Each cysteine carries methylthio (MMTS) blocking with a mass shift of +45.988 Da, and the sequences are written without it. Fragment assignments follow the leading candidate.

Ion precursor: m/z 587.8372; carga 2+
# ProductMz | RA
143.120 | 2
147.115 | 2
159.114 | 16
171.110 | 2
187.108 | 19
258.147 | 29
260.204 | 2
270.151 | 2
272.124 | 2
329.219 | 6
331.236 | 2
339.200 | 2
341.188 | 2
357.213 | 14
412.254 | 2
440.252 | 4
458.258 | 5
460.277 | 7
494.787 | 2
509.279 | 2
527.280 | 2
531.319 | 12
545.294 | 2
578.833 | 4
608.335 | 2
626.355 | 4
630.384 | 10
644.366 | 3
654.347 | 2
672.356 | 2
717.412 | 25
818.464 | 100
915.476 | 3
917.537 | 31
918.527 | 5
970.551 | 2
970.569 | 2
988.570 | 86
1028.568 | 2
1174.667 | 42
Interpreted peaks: 147.115 [y1 +K], 260.204 [y2 +L], 331.236 [y3 +A], 460.277 [y4 +E], 531.319 [y5 +A], 630.384 [y6 +V], 717.412 [y7 +S], 818.464 [y8 +T], 917.537 [y9 +V], 988.570 [y10 +A], 494.787 [y10++], 187.108 [b2 +SV], 258.147 [b3 +A], 357.213 [b4 +V], 458.258 [b5 +T], 545.294 [b6 +S], 644.366 [b7 +V], 915.476 [b10 +AEA], 1028.568 [b11 +L], 970.551 [y10-H2O], 339.200 [b4-H2O], 440.252 [b5-H2O], 527.280 [b6-H2O], 626.355 [b7-H2O], 159.114 [a2], 329.219 [a4], 578.833 [prec-H2O++], 1174.667 [prec], 143.120 [internal VA-CO], 171.110 [internal VA], 272.124 [internal AEA], 918.527 [y9 isotope]
Assignment: SVAVTSVAEALK, probability 99%
Elemental formula: C51H91N13O18
Intensity explained: 97%
From protein: Carbamoyl phosphate synthase arginine-specific large chain (Tb05.6E7.720, Q57U86)
Stretches of unproven order: S1-V2

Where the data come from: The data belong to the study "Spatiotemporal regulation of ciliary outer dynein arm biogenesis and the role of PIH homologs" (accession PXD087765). The sample derives from Trypanosoma brucei. The enzyme used for digestion was trypsin. Instrument = TripleTOF 5600.